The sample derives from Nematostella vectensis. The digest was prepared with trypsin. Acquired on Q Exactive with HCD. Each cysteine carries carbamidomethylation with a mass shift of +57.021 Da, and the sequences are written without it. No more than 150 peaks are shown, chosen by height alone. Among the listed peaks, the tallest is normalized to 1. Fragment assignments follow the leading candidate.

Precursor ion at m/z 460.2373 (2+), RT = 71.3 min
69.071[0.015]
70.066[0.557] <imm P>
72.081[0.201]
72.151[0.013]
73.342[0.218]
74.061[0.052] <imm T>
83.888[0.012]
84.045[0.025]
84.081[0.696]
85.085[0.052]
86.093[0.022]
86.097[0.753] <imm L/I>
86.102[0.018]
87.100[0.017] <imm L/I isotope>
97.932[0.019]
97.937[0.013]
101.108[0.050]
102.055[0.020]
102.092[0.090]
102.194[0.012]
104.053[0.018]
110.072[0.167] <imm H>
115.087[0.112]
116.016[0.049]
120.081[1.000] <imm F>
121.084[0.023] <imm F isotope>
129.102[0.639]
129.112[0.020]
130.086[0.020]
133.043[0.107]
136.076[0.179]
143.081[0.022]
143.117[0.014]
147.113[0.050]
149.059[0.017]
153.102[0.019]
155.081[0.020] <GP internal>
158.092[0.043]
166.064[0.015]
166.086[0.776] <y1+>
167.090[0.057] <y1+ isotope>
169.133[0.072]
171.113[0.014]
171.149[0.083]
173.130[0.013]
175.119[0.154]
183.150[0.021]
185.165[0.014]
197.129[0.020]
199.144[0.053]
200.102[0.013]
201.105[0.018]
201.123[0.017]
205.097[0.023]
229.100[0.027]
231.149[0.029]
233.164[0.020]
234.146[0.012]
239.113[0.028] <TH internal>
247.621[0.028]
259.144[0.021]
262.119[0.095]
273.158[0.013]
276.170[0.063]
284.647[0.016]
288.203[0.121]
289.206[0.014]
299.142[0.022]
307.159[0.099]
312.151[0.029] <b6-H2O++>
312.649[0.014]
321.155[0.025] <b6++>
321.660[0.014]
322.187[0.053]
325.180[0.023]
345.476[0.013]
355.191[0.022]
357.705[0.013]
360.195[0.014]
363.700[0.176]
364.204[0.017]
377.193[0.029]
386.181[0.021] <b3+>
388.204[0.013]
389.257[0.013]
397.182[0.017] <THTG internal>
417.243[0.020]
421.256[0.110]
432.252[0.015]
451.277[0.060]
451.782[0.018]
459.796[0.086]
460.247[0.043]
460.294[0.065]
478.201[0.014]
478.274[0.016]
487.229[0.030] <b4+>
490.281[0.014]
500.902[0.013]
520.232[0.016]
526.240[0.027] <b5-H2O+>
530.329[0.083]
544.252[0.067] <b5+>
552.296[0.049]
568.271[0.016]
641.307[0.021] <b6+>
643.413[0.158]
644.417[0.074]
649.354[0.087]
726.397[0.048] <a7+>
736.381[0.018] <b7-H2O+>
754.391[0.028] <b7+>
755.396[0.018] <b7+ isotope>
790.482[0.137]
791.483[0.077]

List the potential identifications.
FTHTGPIF
Match confidence: strong
Close rivals: nothing close

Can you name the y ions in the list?
y1.